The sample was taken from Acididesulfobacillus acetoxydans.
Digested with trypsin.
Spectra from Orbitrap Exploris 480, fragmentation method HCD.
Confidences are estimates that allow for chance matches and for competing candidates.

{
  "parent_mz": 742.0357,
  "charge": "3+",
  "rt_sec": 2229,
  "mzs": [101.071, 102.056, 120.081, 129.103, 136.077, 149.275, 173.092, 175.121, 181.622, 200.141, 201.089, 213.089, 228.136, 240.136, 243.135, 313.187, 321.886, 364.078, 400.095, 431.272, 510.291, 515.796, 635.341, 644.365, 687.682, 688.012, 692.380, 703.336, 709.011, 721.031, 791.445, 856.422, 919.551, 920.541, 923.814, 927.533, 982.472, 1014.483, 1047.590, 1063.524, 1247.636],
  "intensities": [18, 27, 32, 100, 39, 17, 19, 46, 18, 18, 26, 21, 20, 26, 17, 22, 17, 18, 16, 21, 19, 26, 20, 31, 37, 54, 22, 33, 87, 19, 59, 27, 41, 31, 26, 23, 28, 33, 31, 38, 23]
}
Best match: VPDNSDMM(+15.99)TAVQKFENLLR (tentative, 45%) or VPDNSDM(+15.99)MTAVQKFENLLR (tentative, 40%)
From protein: Periplasmic binding protein domain (DEACI_1349, A0A8S0WXK9)
Fragment assignments under the best match: 101.071 Q immonium | 102.056 E immonium | 120.081 F immonium | 175.121 y1+ | 515.796 y8-NH3++ | 644.365 y5+ | 709.011 y18+++ | 791.445 y6+ | 856.422 y14++ | 919.551 y7+ | 1014.483 y17++ | 1047.590 y8+